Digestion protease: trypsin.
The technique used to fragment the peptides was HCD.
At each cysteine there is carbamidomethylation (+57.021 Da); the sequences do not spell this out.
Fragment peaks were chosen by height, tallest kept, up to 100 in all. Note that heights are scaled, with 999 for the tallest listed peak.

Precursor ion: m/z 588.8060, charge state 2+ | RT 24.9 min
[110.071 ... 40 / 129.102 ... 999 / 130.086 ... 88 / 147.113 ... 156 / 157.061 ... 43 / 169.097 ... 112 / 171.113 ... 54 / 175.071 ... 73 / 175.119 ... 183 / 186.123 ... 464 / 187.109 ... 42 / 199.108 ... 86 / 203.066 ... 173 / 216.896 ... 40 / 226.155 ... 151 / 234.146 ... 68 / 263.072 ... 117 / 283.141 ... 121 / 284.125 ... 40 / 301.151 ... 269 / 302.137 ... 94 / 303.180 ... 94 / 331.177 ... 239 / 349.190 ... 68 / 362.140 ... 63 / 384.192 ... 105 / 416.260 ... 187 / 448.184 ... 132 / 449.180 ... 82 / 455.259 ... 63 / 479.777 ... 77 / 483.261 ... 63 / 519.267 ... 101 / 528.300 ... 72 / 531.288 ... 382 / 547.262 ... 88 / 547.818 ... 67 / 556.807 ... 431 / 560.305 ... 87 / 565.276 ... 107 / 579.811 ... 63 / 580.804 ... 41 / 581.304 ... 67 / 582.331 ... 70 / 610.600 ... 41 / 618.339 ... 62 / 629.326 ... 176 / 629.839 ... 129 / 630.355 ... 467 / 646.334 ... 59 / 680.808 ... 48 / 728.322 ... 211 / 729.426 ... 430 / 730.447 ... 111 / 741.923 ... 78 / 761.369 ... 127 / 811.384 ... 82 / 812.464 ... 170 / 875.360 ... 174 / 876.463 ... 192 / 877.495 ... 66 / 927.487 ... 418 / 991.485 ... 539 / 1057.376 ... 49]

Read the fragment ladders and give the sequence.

The precursor is at m/z 588.8060, its charge is 2+, and its neutral mass is 1175.597 Da.

y ladder, read from the C-terminal end, beginning with water plus a proton (19.018):
y1 175.119: +156.101 = R
y2 303.180: +128.061 = Q
y3 416.260: +113.080 = L/I
y4 531.288: +115.028 = D
y5 630.355: +99.067 = V
y6 729.426: +99.071 = V
y7 876.463: +147.037 = M(+15.99)
y8 991.485: +115.022 = D
From the last y ion to the whole peptide (MH+): 185.12 = a gap that could be G + K

b series read N-terminus first; origin at a proton (1.007):
b2 186.123: +185.116 = a gap that could be G + K
b3 301.151: +115.028 = D
b4 448.184: +147.033 = M(+15.99)
b5 547.262: +99.078 = V
b6 646.334: +99.072 = V

Together the steps give [185.116 Da]DM[Oxidation]VVDLQR, with each open stretch written as its mass. Any L could be I.

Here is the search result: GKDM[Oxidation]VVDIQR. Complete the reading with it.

The gap of 185.116 is GK, calculated 185.116.
Its calculated mass is 1175.597 Da, and the precursor gives 1175.597.

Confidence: almost certain
Assigned peaks:
991.485  y8
630.355  y5
186.123  b2
556.807  parent-64^2
729.426  y6
927.487  y8-64
531.288  y4
301.151  b3
876.463  y7
416.260  y3
175.119  y1
812.464  y7-64
448.184  b4
283.141  b3-18
169.097  b2-17
303.180  y2
547.262  b5
560.305  y9^2
362.140  DM[Oxidation]V internal
579.811  parent-18^2
646.334  b6
284.125  b3-17